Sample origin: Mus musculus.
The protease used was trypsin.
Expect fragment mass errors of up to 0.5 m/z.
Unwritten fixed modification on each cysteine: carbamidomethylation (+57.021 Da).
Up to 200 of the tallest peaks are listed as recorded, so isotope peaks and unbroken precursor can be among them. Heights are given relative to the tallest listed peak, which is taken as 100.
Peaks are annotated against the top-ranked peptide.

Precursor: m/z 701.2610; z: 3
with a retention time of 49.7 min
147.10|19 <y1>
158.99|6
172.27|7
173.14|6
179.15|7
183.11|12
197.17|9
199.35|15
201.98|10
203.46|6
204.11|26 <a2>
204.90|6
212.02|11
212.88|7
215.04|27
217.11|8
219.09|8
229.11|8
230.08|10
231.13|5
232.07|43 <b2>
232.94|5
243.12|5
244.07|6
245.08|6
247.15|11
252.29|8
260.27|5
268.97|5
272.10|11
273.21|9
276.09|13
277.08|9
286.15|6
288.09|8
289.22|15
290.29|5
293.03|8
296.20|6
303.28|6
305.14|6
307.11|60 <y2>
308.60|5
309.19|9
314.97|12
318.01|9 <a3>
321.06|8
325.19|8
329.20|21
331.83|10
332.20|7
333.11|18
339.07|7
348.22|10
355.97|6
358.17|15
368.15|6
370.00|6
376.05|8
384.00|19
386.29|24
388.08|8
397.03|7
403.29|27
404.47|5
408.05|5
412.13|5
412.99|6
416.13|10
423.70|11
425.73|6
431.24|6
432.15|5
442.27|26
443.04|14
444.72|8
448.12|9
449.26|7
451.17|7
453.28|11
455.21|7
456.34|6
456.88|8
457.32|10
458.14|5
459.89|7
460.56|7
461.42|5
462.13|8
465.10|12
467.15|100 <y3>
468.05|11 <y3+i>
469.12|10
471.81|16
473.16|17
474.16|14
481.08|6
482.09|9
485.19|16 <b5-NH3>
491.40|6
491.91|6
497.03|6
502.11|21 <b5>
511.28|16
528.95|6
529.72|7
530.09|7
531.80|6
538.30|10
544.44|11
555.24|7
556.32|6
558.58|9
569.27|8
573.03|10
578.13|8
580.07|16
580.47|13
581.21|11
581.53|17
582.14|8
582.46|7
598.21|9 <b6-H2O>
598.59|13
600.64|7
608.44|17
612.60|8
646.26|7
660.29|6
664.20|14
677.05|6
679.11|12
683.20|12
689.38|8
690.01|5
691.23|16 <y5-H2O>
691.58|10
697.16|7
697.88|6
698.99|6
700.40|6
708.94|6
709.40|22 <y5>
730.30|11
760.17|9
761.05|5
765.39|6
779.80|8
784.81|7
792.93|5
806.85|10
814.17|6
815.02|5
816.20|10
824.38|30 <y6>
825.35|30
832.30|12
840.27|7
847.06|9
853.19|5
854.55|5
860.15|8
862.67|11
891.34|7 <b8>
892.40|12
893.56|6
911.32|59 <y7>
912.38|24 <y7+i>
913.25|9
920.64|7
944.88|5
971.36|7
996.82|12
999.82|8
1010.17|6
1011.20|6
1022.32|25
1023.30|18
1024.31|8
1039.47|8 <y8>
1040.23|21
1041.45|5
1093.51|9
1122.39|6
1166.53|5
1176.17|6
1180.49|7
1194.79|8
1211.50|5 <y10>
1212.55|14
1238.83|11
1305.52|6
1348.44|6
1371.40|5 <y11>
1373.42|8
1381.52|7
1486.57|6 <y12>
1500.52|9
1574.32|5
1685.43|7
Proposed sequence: ACNGVNDCGDQSDELCCK
Probability: 99%
Share of listed intensity explained: 23%
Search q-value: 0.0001
Taxon: Mus musculus
Order not fixed by the main ion series: A1-C2, N3-V5, G9-D10, E14-L15